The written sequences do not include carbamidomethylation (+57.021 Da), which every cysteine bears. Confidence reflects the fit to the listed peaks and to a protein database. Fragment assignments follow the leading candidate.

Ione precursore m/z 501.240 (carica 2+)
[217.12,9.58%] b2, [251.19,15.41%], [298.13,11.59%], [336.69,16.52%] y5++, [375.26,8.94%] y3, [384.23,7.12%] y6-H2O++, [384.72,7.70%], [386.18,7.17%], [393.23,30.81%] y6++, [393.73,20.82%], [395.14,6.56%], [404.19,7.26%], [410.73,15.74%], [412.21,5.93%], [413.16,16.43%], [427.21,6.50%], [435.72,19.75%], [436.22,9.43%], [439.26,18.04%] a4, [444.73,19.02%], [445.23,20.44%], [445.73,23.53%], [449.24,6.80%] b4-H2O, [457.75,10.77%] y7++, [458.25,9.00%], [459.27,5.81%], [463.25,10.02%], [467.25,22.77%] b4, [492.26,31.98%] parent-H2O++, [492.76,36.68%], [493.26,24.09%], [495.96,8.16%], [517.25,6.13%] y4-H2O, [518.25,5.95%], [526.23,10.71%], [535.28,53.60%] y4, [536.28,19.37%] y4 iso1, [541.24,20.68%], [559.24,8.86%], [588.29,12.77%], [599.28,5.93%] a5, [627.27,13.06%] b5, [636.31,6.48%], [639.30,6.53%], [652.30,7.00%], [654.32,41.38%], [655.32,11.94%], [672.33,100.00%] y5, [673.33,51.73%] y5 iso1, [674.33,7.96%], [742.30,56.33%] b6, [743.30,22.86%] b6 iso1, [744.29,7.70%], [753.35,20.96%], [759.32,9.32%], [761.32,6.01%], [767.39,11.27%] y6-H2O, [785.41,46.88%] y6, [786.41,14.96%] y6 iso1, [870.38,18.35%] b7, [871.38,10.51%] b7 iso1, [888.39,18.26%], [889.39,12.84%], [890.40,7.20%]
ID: SELHCDKL
Match probability: 99%
Theoretical neutral mass: 1000.4648 Da | Intensity explained: 53% | Cleavages seen: 7 of 7 | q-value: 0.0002 | Precursor neutral mass: 1000.465 Da

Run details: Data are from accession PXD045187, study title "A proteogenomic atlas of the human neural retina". Organism of origin: Homo sapiens. Sample details: material: neural retina; clinical group: healthy (no visual impairment). Protein digestion was performed with chymotrypsin. Instrument used: timsTOF Pro 2. The fragment scans are low resolution (about ±0.5 m/z).